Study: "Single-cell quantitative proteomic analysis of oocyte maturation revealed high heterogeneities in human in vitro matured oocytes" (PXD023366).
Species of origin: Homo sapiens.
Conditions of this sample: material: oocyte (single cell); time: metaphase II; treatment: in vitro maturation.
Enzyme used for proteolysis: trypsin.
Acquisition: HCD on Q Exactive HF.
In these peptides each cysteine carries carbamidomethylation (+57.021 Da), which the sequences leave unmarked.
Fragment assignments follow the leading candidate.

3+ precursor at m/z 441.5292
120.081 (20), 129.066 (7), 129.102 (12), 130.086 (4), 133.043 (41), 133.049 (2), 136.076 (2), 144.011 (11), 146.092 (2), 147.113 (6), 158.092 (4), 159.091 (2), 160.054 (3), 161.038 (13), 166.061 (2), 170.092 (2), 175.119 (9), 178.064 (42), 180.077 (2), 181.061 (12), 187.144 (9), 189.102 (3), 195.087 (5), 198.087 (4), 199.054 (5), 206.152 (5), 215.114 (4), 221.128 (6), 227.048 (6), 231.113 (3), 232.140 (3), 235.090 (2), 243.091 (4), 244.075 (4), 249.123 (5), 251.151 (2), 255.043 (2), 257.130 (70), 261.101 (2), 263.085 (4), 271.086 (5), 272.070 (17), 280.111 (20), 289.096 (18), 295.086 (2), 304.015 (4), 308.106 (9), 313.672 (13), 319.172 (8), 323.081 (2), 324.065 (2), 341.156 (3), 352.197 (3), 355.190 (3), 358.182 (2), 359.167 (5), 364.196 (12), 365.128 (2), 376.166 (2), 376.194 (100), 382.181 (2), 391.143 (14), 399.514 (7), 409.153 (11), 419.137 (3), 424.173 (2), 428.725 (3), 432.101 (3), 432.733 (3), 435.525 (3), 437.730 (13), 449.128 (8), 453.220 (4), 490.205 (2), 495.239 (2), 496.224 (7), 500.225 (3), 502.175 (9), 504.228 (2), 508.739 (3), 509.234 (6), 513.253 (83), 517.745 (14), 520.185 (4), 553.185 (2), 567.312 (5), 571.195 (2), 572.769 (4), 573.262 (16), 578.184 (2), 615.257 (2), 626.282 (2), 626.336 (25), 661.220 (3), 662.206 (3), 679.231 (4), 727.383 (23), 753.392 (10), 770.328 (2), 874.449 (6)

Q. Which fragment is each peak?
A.
175.119,y1
232.140,y2
319.172,y3
376.194,y4
513.253,y5
257.130,y5++
626.336,y6
313.672,y6++
727.383,y7
364.196,y7++
874.449,y8
437.730,y8++
517.745,y9++
289.096,b2
449.128,b3
158.092,y1-NH3
215.114,y2-NH3
358.182,y4-H2O
359.167,y4-NH3
495.239,y5-H2O
496.224,y5-NH3
355.190,y7-H2O++
428.725,y8-H2O++
508.739,y9-H2O++
509.234,y9-NH3++
572.769,y10-H2O++
573.262,y10-NH3++
271.086,b2-H2O
272.070,b2-NH3
432.101,b3-NH3
578.184,b4-H2O
679.231,b5-H2O
133.043,a1
261.101,a2
435.525,parent-H2O+++
195.087,HG internal
221.128,FT-CO internal
231.113,FT-H2O internal
249.123,FT internal
251.151,IH internal
280.111,CF-CO internal
308.106,CF internal
352.197,TIH internal
391.143,CFT-H2O internal
409.153,CFT internal
120.081,imm(F)

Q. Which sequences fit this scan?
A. CQCFTIHGSGR
Chance of being right: 99%

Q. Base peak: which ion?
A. m/z 376.194 corresponds to y4, i.e. the last 4 residues (GSGR), charge 1+.

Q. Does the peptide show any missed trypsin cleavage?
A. None.